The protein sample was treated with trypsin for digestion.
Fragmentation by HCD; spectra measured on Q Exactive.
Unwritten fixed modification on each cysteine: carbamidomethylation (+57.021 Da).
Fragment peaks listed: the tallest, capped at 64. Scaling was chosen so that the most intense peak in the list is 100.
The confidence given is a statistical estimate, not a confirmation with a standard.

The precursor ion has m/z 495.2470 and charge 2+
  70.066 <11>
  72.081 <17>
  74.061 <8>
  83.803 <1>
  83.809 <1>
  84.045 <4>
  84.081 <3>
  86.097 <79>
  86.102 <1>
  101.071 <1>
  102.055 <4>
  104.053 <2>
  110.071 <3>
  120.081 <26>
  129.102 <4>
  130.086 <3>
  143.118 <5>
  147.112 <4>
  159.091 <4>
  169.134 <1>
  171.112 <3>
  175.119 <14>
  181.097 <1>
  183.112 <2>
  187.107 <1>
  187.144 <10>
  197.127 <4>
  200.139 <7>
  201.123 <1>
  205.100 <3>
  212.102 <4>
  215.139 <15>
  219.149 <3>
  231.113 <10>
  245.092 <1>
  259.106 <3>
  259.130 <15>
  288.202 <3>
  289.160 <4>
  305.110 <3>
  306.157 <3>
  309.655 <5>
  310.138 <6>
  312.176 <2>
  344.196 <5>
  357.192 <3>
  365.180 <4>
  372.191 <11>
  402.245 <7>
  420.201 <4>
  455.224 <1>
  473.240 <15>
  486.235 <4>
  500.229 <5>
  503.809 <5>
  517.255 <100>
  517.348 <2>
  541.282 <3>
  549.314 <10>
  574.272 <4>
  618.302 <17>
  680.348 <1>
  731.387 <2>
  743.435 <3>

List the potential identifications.
[Gln->pyro-Glu]-QFLTPNMR, high

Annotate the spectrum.
y1+ (175.12), y2+ (306.16), y3+ (420.20), y4+ (517.26), y4++ (259.13), y5+ (618.30), y5++ (309.66), y6+ (731.39), b2+ (259.11), b3+ (372.19), b4+ (473.24), y4-NH3+ (500.23), y6-H2O++ (357.19), b4-H2O+ (455.22), a1+ (84.05), a2+ (231.11), a3+ (344.20), internal LT-CO (187.14), internal LT-H2O (197.13), internal PN (212.10), internal LT (215.14), imm P (70.07), imm T (74.06), imm L/I (86.10), imm Q (101.07), imm M (104.05), imm F (120.08)

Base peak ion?
You are looking at y4+ at m/z 517.255, which corresponds to the last 4 residues (PNMR), charge 1+.